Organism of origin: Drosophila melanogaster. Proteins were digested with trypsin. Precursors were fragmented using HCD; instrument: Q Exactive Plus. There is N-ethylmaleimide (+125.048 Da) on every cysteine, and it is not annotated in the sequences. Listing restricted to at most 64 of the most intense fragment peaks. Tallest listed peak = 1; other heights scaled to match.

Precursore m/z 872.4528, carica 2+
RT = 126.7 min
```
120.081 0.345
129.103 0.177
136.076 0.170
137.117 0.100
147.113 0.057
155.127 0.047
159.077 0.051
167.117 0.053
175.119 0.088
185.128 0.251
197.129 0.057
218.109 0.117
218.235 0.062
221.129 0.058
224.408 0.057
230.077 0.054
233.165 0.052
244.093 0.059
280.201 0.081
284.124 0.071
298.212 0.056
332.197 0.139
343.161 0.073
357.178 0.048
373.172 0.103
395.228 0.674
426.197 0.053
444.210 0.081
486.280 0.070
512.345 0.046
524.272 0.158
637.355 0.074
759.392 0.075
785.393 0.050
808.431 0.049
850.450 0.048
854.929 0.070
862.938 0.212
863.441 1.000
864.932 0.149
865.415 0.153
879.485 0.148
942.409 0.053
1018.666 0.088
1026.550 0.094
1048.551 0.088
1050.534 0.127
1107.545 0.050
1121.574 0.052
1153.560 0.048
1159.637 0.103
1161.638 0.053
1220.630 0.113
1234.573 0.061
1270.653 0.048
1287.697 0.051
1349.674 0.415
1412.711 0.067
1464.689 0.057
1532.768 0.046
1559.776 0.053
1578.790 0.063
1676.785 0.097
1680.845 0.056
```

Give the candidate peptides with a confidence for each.
* R(+10)LDEILEFANSNFR(+10) | high

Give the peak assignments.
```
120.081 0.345 immonium F
129.103 0.177 ?
136.076 0.170 ?
137.117 0.100 ?
147.113 0.057 ?
155.127 0.047 ?
159.077 0.051 ?
167.117 0.053 y1-H2O
175.119 0.088 ?
185.128 0.251 y1
197.129 0.057 ?
218.109 0.117 ?
218.235 0.062 ?
221.129 0.058 ?
224.408 0.057 ?
230.077 0.054 ?
233.165 0.052 ?
244.093 0.059 ?
280.201 0.081 b2
284.124 0.071 ?
298.212 0.056 ?
332.197 0.139 y2
343.161 0.073 ?
357.178 0.048 ?
373.172 0.103 ?
395.228 0.674 b3
426.197 0.053 ?
444.210 0.081 ?
486.280 0.070 ?
512.345 0.046 ?
524.272 0.158 b4
637.355 0.074 b5
759.392 0.075 ?
785.393 0.050 ?
808.431 0.049 ?
850.450 0.048 ?
854.929 0.070 ?
862.938 0.212 ?
863.441 1.000 p-H2O²⁺
864.932 0.149 ?
865.415 0.153 y7
879.485 0.148 b7
942.409 0.053 ?
1018.666 0.088 ?
1026.550 0.094 b8
1048.551 0.088 ?
1050.534 0.127 ?
1107.545 0.050 y9
1121.574 0.052 ?
1153.560 0.048 ?
1159.637 0.103 ?
1161.638 0.053 ?
1220.630 0.113 y10
1234.573 0.061 ?
1270.653 0.048 ?
1287.697 0.051 ?
1349.674 0.415 y11
1412.711 0.067 b12
1464.689 0.057 y12
1532.768 0.046 ?
1559.776 0.053 b13
1578.790 0.063 ?
1676.785 0.097 ?
1680.845 0.056 ?
```

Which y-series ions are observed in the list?
y1, y2, y7, y9, y10, y11 and y12.

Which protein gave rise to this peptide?
Leukotriene A(4) hydrolase (pepCG10602, Q9VJ39), residues 624 to 637 (shared; other genes: 1).